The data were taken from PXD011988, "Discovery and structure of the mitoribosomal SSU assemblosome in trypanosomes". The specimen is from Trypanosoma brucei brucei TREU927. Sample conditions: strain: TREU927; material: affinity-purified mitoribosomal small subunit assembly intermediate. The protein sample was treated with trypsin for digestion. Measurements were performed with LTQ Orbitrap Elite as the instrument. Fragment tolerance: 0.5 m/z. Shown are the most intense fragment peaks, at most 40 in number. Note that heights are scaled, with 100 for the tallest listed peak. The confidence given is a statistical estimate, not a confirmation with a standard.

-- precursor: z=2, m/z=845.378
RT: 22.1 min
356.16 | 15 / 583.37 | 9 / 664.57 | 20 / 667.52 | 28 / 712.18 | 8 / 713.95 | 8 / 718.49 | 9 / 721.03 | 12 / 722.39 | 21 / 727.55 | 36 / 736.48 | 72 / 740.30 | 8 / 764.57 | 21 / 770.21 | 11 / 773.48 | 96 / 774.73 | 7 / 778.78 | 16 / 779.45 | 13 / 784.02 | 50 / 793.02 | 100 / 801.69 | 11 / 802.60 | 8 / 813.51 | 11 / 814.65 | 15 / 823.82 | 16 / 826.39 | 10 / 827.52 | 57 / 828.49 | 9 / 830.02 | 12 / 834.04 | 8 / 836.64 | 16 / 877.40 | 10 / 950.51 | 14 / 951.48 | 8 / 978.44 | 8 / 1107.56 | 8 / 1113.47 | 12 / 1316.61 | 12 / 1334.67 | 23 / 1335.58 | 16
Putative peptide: GSPDGYYHTEGAVHLS
How sure: near certain
Modifications: none
Molecular formula: C74H104N20O26
Calculated mass: 1688.7431 Da
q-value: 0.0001
Source protein: A-kinase anchor protein 7-like phosphoesterase domain-containing protein (Tb11.01.5460, Q382E8)
Protein positions: 253-268
Precursor neutral mass: 1688.741 Da
Order not shown by the fragments: G1-S2, P3-D4, G5-Y6, G11-V13
Peak identities:
356.16 | 15 "y3" / 583.37 | 9 "y6" / 664.57 | 20 "none" / 667.52 | 28 "y12^2" / 712.18 | 8 "y7 or a7" / 713.95 | 8 "none" / 718.49 | 9 "none" / 721.03 | 12 "none" / 722.39 | 21 "b7-H2O" / 727.55 | 36 "b14-H2O^2" / 736.48 | 72 "b14^2" / 740.30 | 8 "b7" / 764.57 | 21 "y14-H2O^2" / 770.21 | 11 "none" / 773.48 | 96 "y14^2" / 774.73 | 7 "none" / 778.78 | 16 "none" / 779.45 | 13 "none" / 784.02 | 50 "b15-H2O^2" / 793.02 | 100 "b15^2" / 801.69 | 11 "none" / 802.60 | 8 "none" / 813.51 | 11 "y8" / 814.65 | 15 "none" / 823.82 | 16 "none" / 826.39 | 10 "none" / 827.52 | 57 "none" / 828.49 | 9 "none" / 830.02 | 12 "none" / 834.04 | 8 "none" / 836.64 | 16 "precursor-H2O^2" / 877.40 | 10 "b8" / 950.51 | 14 "y9" / 951.48 | 8 "y9 13C" / 978.44 | 8 "b9" / 1107.56 | 8 "b10" / 1113.47 | 12 "y10" / 1316.61 | 12 "b13-H2O" / 1334.67 | 23 "b13" / 1335.58 | 16 "b13 13C"